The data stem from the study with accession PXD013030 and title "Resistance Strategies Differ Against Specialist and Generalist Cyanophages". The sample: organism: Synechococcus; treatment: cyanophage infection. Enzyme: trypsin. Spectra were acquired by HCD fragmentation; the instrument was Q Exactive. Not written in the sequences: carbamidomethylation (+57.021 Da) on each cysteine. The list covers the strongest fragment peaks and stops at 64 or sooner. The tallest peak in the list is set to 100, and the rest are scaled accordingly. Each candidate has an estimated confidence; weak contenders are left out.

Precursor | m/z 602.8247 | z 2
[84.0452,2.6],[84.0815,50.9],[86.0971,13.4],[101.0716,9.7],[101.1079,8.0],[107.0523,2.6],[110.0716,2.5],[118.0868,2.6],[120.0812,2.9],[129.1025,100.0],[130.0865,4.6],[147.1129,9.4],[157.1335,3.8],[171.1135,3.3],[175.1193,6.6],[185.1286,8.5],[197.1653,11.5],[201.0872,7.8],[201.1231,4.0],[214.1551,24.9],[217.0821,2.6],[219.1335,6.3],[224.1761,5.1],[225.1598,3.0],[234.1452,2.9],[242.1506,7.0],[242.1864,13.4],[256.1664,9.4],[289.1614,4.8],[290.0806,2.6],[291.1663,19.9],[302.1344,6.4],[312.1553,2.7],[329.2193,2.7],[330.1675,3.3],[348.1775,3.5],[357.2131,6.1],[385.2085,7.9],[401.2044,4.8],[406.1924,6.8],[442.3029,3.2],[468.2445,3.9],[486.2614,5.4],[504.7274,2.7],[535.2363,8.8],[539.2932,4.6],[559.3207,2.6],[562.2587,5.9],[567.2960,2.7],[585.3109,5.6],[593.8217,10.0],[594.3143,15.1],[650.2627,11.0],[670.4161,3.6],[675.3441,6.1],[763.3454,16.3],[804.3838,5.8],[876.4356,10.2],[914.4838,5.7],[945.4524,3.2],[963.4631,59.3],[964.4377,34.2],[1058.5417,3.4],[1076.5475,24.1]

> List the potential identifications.
KLSIIDEDGSK 0.99

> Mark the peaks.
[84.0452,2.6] imm. E-H2O,[84.0815,50.9] imm. K-NH3,[86.0971,13.4] imm. L/I,[101.0716,9.7] ?,[101.1079,8.0] a1,[107.0523,2.6] ?,[110.0716,2.5] ?,[118.0868,2.6] ?,[120.0812,2.9] ?,[129.1025,100.0] y1-H2O,[130.0865,4.6] y1-NH3,[147.1129,9.4] y1,[157.1335,3.8] ?,[171.1135,3.3] ?,[175.1193,6.6] ?,[185.1286,8.5] ?,[197.1653,11.5] ?,[201.0872,7.8] ?,[201.1231,4.0] int LS,[214.1551,24.9] ?,[217.0821,2.6] ?,[219.1335,6.3] ?,[224.1761,5.1] b2-H2O,[225.1598,3.0] b2-NH3,[234.1452,2.9] y2,[242.1506,7.0] ?,[242.1864,13.4] b2,[256.1664,9.4] ?,[289.1614,4.8] ?,[290.0806,2.6] ?,[291.1663,19.9] y3,[302.1344,6.4] ?,[312.1553,2.7] ?,[329.2193,2.7] b3,[330.1675,3.3] ?,[348.1775,3.5] ?,[357.2131,6.1] ?,[385.2085,7.9] ?,[401.2044,4.8] ?,[406.1924,6.8] y4,[442.3029,3.2] b4,[468.2445,3.9] ?,[486.2614,5.4] b9^2+,[504.7274,2.7] ?,[535.2363,8.8] y5,[539.2932,4.6] ?,[559.3207,2.6] ?,[562.2587,5.9] ?,[567.2960,2.7] ?,[585.3109,5.6] ?,[593.8217,10.0] parent-H2O^2+,[594.3143,15.1] parent-NH3^2+,[650.2627,11.0] y6,[670.4161,3.6] b6,[675.3441,6.1] ?,[763.3454,16.3] y7,[804.3838,5.8] ?,[876.4356,10.2] y8,[914.4838,5.7] b8,[945.4524,3.2] y9-H2O,[963.4631,59.3] y9,[964.4377,34.2] ?,[1058.5417,3.4] b10,[1076.5475,24.1] y10

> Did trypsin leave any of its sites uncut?
Missed cleavage count: 1; located after K1.

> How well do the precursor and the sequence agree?
Theoretical m/z = 602.8246, thus error = +0.1 ppm.